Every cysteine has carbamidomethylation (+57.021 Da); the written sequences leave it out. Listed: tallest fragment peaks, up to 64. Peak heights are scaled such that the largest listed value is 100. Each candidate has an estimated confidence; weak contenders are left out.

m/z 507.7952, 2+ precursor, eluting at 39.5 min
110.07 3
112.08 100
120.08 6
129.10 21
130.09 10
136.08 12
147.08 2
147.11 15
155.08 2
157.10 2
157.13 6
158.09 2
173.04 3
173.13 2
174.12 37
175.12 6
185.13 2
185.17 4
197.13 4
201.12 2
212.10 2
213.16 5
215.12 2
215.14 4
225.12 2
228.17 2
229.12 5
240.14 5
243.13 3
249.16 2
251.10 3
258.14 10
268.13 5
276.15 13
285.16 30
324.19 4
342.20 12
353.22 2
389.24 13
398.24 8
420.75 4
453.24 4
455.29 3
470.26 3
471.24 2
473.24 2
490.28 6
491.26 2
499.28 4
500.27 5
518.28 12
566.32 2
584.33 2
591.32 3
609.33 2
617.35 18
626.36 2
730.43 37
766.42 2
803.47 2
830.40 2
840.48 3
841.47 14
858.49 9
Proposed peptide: K[Formyl]QLVEIEK
Assignment confidence: 85%
Alternatives: [Formyl]-KQLVEIEK (5%)
Localization is not certain.
Modified residues: formylation on K1
Molecular formula: C45H79N11O15
Calculated mass: 1013.5757 Da
Intensity explained: 56%
Bonds covered: 7 of 7
Fragment assignments, assuming the first: a1 at 129.10, y1-NH3 at 130.09, y1 at 147.11, int. LV-CO at 185.17, int. VE-CO at 201.12, int. LV at 213.16, int. EI-CO at 215.14, int. EI-H2O at 225.12, int. VE at 229.12, int. EI at 243.13, b4++ at 249.16, y2-H2O at 258.14, b2-NH3 at 268.13, y2 at 276.15, b2 at 285.16, int. LVE-H2O at 324.19, int. LVE at 342.20, y3 at 389.24, b3 at 398.24, y7-H2O++ at 420.75, int. LVEI at 455.29, int. QLVE at 470.26, int. VEIE at 471.24, precursor-NH3++ at 499.28, y4-H2O at 500.27, y4 at 518.28, b5-NH3 at 609.33, y5 at 617.35, b5 at 626.36, y6 at 730.43, y7-H2O at 840.48, y7-NH3 at 841.47, y7 at 858.49

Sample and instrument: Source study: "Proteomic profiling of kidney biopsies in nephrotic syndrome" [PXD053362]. Sample organism: Homo sapiens. Kidney biopsies from children and adults with idiopathic nephrotic syndrome, classified as minimal change disease or focal segmental glomerulosclerosis across three age groups, were laser-microdissected into glomeruli and tubulointerstitium and analysed by label-free proteomics. The aim was to find proteomic patterns related to histological pattern and age. The sample: material: laser-microdissected kidney biopsy tissue (FFPE); clinical group: idiopathic nephrotic syndrome. Digestion protease: trypsin. The instrument in this experiment was Orbitrap Exploris 480; ions were fragmented by HCD.